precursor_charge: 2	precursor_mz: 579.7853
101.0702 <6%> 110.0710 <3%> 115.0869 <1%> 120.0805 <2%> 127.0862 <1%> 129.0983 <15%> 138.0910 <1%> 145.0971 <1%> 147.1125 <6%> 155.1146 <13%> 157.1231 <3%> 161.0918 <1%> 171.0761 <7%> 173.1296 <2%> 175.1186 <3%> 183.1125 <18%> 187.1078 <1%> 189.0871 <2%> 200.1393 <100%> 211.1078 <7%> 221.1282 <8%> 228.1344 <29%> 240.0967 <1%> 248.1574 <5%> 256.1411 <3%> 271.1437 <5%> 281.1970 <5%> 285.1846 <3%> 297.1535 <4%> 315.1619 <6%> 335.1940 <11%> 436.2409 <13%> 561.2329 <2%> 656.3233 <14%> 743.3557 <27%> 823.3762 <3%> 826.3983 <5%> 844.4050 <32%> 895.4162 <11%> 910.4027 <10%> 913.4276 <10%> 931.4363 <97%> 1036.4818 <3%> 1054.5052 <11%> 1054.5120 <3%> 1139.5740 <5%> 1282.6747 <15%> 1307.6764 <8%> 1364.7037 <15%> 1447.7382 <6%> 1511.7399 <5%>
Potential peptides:
  NLSTSGYTSTK (confidence 99%)
Modifications: none | Elemental formula: C48H79N13O20 | Theoretical neutral mass: 1157.5564 Da | Mass error: -0.3 ppm | Backbone bonds with an ion: 8 of 10 | Order taken from the database: N1-L2, G6-Y7
Peak assignments:
- a2, 200.1393
- y9, 931.4363
- y8, 844.4050
- b2, 228.1344
- y7, 743.3557
- y6, 656.3233
- y4, 436.2409
- y3, 335.1940
- y9-H2O, 913.4276
- b2-NH3, 211.1078
- int. ST-H2O, 171.0761
- y1, 147.1125
- b3, 315.1619
- y2, 248.1574
- y8-H2O, 826.3983
- b3-H2O, 297.1535
- int. ST, 189.0871
- int. ST-CO, 161.0918

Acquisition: The digestion used trypsin.